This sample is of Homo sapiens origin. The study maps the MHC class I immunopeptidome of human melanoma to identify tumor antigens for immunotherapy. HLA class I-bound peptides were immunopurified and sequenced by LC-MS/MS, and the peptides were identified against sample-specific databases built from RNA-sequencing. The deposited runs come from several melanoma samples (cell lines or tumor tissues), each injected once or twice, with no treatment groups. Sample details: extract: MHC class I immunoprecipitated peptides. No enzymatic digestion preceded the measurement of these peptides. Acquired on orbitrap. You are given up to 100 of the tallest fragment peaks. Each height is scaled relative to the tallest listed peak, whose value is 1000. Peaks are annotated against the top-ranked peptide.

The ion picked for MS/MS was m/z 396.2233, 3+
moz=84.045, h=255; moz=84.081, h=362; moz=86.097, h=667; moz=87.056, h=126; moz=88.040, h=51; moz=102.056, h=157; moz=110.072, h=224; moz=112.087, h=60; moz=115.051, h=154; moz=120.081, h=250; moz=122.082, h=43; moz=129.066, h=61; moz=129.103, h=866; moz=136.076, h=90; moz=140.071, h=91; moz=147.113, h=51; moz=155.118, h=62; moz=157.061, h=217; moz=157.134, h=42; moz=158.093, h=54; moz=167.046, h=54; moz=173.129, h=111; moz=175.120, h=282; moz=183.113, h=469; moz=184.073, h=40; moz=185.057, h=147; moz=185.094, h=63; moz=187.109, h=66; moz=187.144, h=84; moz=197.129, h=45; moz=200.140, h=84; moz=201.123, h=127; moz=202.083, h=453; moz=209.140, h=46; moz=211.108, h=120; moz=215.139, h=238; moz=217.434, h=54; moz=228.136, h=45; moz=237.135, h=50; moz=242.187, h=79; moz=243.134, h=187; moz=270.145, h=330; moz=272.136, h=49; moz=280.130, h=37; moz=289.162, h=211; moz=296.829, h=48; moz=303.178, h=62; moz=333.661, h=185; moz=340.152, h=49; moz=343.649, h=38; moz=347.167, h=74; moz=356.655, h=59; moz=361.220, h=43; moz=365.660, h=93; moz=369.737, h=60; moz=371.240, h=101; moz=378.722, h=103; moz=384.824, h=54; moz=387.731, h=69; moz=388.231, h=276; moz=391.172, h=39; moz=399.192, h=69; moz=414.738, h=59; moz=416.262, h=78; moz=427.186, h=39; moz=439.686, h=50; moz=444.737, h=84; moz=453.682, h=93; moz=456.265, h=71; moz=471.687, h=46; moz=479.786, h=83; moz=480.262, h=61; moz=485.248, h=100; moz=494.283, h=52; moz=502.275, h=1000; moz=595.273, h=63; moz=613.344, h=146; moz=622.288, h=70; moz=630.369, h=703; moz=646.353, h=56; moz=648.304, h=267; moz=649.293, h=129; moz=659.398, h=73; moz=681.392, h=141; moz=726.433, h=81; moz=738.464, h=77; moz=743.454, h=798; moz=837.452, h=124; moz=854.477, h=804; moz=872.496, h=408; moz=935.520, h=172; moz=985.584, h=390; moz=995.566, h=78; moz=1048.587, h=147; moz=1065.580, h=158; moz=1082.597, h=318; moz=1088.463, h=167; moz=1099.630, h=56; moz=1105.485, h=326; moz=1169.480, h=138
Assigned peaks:
  175.120 y1
  289.162 y2
  388.231 y3
  502.275 y4
  630.369 y5
  743.454 y6
  872.496 y7
  985.584 y8
  1099.630 y9
  202.083 b2
  158.093 y1-NH3
  272.136 y2-NH3
  485.248 y4-NH3
  613.344 y5-NH3
  726.433 y6-NH3
  1082.597 y9-NH3
  184.073 b2-H2O
  185.057 b2-NH3
  427.186 b4-NH3
  200.140 internal NI-CO
  215.139 internal IE-CO
  228.136 internal NI
  242.187 internal LK
  243.134 internal IE
  84.045 Imm-E-H2O
  84.081 Imm-K-NH3
  86.097 Imm-L/I
  87.056 Imm-N
  102.056 Imm-E
  112.087 Imm-R-NH3
Suggested sequence: SNIELKNVNR (firm)
PTMs: none
Molecular formula: C49H87N17O17
Calculated monoisotopic mass: 1185.6466 Da
Error: +1.3 ppm
Matched intensity: 47%
Bonds covered: 9 of 9
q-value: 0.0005
Protein match: Pygopus homolog 1 (PYGO1, Q9Y3Y4)
Taxon: Homo sapiens
Order taken from the database: none